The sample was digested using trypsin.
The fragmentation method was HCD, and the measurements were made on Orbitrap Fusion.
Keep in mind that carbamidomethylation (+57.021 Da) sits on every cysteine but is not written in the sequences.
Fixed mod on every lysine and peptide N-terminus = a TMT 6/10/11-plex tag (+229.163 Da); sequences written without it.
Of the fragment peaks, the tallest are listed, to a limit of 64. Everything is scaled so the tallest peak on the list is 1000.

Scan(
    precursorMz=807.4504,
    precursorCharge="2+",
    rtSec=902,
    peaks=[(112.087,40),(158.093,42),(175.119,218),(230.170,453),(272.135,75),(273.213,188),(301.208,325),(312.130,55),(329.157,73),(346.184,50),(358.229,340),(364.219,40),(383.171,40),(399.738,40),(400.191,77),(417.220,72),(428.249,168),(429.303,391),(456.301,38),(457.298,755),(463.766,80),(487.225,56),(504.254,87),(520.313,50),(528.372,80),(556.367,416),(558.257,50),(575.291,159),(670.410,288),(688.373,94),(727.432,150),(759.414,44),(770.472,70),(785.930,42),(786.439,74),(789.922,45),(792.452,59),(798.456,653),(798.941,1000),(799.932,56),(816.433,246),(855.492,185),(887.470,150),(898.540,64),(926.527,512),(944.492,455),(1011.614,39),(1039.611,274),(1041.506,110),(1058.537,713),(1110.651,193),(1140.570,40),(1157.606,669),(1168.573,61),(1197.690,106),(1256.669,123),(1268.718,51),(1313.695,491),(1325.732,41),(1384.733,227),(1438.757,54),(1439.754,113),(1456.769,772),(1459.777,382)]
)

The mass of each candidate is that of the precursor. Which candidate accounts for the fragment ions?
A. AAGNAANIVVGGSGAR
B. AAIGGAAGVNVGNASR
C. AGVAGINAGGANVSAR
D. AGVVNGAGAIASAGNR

D (AGVVNGAGAIASAGNR). A count of matched b and y ions gives 6 for A, 10 for B, 8 for C and 27 for D.

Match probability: 99%
Assignments:
mz,ion
175.119,y1
346.184,y3
417.220,y4
504.254,y5
575.291,y6
688.373,y7
759.414,y8
816.433,y9
887.470,y10
944.492,y11
1058.537,y12
1157.606,y13
1256.669,y14
1313.695,y15
301.208,b1
358.229,b2
457.298,b3
556.367,b4
670.410,b5
727.432,b6
855.492,b8
926.527,b9
1039.611,b10
1110.651,b11
1197.690,b12
1268.718,b13
1325.732,b14
158.093,y1-NH3
272.135,y2-NH3
329.157,y3-NH3
400.191,y4-NH3
487.225,y5-NH3
1041.506,y12-NH3
1140.570,y13-NH3
273.213,a1
429.303,a3
528.372,a4
1011.614,a10
798.941,parent-NH3++
112.087,imm R-NH3
230.170,tag ion